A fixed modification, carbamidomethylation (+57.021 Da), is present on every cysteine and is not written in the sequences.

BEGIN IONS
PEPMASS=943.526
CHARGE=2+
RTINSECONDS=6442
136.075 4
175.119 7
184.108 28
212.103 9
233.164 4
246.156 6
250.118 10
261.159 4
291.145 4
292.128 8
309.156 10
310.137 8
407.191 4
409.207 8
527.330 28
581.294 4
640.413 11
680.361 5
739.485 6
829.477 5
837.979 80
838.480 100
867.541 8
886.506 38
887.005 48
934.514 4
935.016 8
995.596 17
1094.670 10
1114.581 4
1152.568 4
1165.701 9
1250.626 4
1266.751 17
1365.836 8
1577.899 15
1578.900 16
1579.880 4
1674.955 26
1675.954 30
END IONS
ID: NPPPDVTAVQQVLPAIAR
Conf.: very strong, 99%
PTMs: none | Molecular formula: C84H140N24O25 | Explained intensity: 91% | Bond coverage: 13 of 17 | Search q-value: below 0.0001 | Species: Nematostella vectensis | Neutral mass: 1885.037 Da
Matched peaks:
ion	m/z
y16++ iso1	838.480
y16++	837.979
y17++ iso1	887.005
y17++	886.506
y16 iso1	1675.954
y5	527.330
a2	184.108
y16	1674.955
y12	1266.751
y9	995.596
y15 iso1	1578.900
y15	1577.899
y6	640.413
b3	309.156
y10	1094.670
y11	1165.701
b2	212.103
b3-NH3	292.128
int(PPD)	310.137
parent-NH3++	935.016
y8	867.541
int(PPDV)	409.207
y1	175.119
y7	739.485
y2	246.156
b3-H2O	291.145
parent-H2O++	934.514
int(PPPD)	407.191
int(PPDVTA)	581.294

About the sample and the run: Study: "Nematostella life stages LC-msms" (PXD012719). Sample source (organism): Nematostella vectensis. The sample was digested using trypsin. Recorded with HCD fragmentation (instrument: Q Exactive).